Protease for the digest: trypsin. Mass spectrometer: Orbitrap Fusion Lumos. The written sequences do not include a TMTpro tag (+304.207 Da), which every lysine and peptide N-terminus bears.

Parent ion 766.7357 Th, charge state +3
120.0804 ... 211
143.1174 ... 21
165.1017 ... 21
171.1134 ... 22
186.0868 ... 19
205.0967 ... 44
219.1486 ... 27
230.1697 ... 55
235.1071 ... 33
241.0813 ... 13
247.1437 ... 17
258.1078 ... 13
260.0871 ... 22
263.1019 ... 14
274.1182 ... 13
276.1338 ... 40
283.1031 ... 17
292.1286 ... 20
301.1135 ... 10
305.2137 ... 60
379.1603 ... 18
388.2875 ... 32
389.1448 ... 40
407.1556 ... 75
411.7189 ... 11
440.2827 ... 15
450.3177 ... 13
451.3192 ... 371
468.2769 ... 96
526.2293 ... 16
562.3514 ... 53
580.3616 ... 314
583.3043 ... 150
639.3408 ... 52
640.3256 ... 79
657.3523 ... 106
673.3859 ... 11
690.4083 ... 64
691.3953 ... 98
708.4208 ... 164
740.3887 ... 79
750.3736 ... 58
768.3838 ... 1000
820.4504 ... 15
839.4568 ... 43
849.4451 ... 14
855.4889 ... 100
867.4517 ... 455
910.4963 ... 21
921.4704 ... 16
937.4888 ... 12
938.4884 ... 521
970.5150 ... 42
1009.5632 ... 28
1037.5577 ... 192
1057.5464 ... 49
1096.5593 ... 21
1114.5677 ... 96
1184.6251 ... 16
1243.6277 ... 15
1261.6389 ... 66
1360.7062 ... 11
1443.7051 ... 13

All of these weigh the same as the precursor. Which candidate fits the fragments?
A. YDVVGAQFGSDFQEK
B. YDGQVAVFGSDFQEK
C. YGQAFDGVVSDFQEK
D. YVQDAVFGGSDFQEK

YDGQVAVFGSDFQEK (B). In terms of matched b and y ions, the counts are 13 for A, 18 for B, 8 for C and 10 for D.

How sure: 0.99
What each peak is:
- y1+, 451.3192
- y2+, 580.3616
- y3+, 708.4208
- y4+, 855.4889
- y5+, 970.5150
- y6+, 1057.5464
- y7+, 1114.5677
- y8+, 1261.6389
- y9+, 1360.7062
- b1+, 468.2769
- b2+, 583.3043
- b3+, 640.3256
- b4+, 768.3838
- b5+, 867.4517
- b6+, 938.4884
- b7+, 1037.5577
- b8+, 1184.6251
- b11+, 1443.7051
- y2-H2O+, 562.3514
- y3-H2O+, 690.4083
- y3-NH3+, 691.3953
- y7-H2O+, 1096.5593
- y8-H2O+, 1243.6277
- b4-H2O+, 750.3736
- b5-H2O+, 849.4451
- b6-NH3+, 921.4704
- a1+, 440.2827
- a4+, 740.3887
- a5+, 839.4568
- a6+, 910.4963
- a7+, 1009.5632
- int(VA-CO), 143.1174
- int(VA), 171.1134
- int(GQ), 186.0868
- int(FG), 205.0967
- int(VF-CO), 219.1486
- int(DF-CO), 235.1071
- int(VF), 247.1437
- int(QE), 258.1078
- int(GSD), 260.0871
- int(DF), 263.1019
- int(FGS-H2O), 274.1182
- int(FQ), 276.1338
- int(FGS), 292.1286
- int(DGQ), 301.1135
- int(FGSD), 407.1556
- imm. F, 120.0804
- intact tag, 305.2137